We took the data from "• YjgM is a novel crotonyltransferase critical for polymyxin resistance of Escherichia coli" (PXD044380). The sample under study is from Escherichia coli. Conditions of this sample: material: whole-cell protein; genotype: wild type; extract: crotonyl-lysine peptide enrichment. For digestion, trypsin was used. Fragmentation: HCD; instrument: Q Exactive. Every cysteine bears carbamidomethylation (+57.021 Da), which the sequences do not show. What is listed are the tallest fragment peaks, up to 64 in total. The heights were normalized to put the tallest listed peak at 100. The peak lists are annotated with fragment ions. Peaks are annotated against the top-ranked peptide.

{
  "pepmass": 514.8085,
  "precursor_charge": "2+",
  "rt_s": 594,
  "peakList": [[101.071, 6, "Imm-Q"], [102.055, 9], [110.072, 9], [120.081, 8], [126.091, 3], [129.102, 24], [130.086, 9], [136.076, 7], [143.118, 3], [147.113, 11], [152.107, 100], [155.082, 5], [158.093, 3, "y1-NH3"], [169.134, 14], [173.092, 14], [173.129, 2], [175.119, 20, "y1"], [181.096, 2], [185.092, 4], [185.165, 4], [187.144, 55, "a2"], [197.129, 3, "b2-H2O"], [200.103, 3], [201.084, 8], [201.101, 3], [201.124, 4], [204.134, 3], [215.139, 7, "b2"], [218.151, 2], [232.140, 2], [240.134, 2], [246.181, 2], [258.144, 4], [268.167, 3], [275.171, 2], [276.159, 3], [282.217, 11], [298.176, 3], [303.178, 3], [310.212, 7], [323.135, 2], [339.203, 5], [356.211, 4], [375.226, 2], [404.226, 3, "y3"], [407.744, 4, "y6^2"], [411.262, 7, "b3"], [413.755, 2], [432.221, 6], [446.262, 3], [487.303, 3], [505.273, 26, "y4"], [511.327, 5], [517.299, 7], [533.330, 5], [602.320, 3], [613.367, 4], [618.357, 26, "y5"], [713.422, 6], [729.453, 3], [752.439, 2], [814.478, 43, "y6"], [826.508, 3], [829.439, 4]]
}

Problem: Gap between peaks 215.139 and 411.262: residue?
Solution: The step is 196.123; lysine (K) with crotonylation has residue mass 196.121 and matches it.

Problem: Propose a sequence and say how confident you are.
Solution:
* TIK(cr)ITQTR (99%)

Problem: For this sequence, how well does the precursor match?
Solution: The calculated m/z equals 514.8086; accordingly, the error equals -0.1 ppm.

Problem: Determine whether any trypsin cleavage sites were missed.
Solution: There are none.